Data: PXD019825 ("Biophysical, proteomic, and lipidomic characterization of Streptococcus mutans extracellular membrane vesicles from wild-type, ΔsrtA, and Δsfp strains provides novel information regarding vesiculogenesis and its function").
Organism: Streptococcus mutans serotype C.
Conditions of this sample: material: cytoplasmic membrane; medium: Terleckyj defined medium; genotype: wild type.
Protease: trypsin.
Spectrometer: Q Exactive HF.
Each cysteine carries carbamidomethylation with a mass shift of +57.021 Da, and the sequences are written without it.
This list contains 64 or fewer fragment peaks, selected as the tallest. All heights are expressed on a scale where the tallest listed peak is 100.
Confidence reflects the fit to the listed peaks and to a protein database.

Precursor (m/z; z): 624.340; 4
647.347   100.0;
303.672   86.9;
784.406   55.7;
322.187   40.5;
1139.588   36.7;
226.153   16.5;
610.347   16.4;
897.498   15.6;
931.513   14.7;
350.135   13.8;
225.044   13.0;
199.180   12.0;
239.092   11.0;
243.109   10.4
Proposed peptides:
  VASDFLPKLEAAINQIHPVEFR	90%
Elemental formula: C115H180N30O32
Monoisotopic mass: 2493.3380 Da
Bond coverage: 6 of 21
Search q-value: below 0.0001
From protein: Gamma-glutamyl phosphate reductase (proA, Q8DVM9)
Residues: 267-288
Precursor neutral mass: 2493.331 Da
Order taken from the database: V1-L6, P7-I13, N14-Q15, P18-E20, F21-R22
Peak labels:
- y5+, 647.347
- y6+, 784.406
- y2+, 322.187
- y9+, 1139.588
- int(PK), 226.153
- y7+, 897.498
- y16++, 931.513
- int(SDF), 350.135
- int(NQ), 243.109